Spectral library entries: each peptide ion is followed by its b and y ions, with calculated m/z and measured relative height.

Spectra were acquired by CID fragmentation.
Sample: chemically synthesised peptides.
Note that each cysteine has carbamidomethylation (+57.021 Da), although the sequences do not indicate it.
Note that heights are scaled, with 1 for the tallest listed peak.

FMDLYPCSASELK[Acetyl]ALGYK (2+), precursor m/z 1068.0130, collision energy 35
367.198 | 0.02 y3
394.143 | 0.05 b3
480.282 | 0.02 y4
507.227 | 0.02 b4
551.319 | 0.03 y5
670.291 | 0.12 b5
721.424 | 0.03 y6
733.371 | 0.08 y13^2
814.903 | 0.06 y14^2
834.508 | 0.03 y7
871.445 | 0.02 y15^2
927.374 | 0.01 b7
928.959 | 0.01 y16^2
963.551 | 0.02 y8
1014.406 | 0.02 b8
1050.583 | 0.08 y9
1085.443 | 0.01 b9
1121.620 | 0.03 y10
1172.475 | 0.01 b10
1208.652 | 0.04 y11
1301.518 | 0.01 b11
1368.683 | 0.03 y12
1414.602 | 0.02 b12
1465.736 | 1.00 y13
1584.707 | 0.02 b13
1628.799 | 0.07 y14
1655.744 | 0.01 b14
1768.828 | 0.04 b15

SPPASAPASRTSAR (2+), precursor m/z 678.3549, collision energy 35
246.156 | 0.02 y2
282.145 | 0.08 b3
333.188 | 0.06 y3
353.182 | 0.16 b4
423.233 | 0.13 y8^2
434.236 | 0.16 y4
440.214 | 0.06 b5
458.752 | 0.12 y9^2
502.268 | 0.10 y10^2
511.251 | 0.26 b6
512.265 | 0.04 b11^2
537.786 | 0.03 y11^2
555.781 | 0.03 b12^2
586.313 | 1.00 y12^2
590.337 | 0.04 y5
591.299 | 0.07 b13^2
608.304 | 0.02 b7
634.839 | 0.40 y13^2
748.406 | 0.03 y7
766.373 | 0.02 b9
845.459 | 0.37 y8
916.496 | 0.11 y9
922.474 | 0.12 b10
1003.528 | 0.11 y10
1023.522 | 0.03 b11
1074.565 | 0.18 y11
1110.554 | 0.07 b12
1171.618 | 0.35 y12
1181.591 | 0.47 b13

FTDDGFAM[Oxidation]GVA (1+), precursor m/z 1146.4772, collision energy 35
393.180 | 0.02 y4
464.217 | 0.07 y5
611.286 | 0.01 y6
668.307 | 0.02 y7
683.267 | 0.04 b6
754.304 | 0.09 b7
783.334 | 0.02 y8
898.361 | 0.02 y9
901.340 | 0.21 b8
958.361 | 0.07 b9
1057.430 | 1.00 b10

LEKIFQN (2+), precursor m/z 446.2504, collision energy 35
133.061 | 0.08 y1
242.660 | 0.02 b4^2
243.134 | 0.55 b2
261.119 | 0.10 y2
325.187 | 0.02 y5^2
371.229 | 0.19 b3
380.224 | 0.19 b6^2
389.708 | 0.06 y6^2
408.188 | 0.19 y3
484.313 | 0.18 b4
521.272 | 0.13 y4
631.381 | 0.17 b5
649.367 | 1.00 y5
759.440 | 0.52 b6
778.409 | 0.14 y6

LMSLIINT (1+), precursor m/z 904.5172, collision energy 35
332.164 | 0.05 b3
347.193 | 0.02 y3
445.248 | 0.17 b4
460.277 | 0.06 y4
558.332 | 0.94 b5
573.361 | 0.04 y5
660.393 | 0.08 y6
671.416 | 1.00 b6
785.459 | 0.60 b7
791.433 | 0.03 y7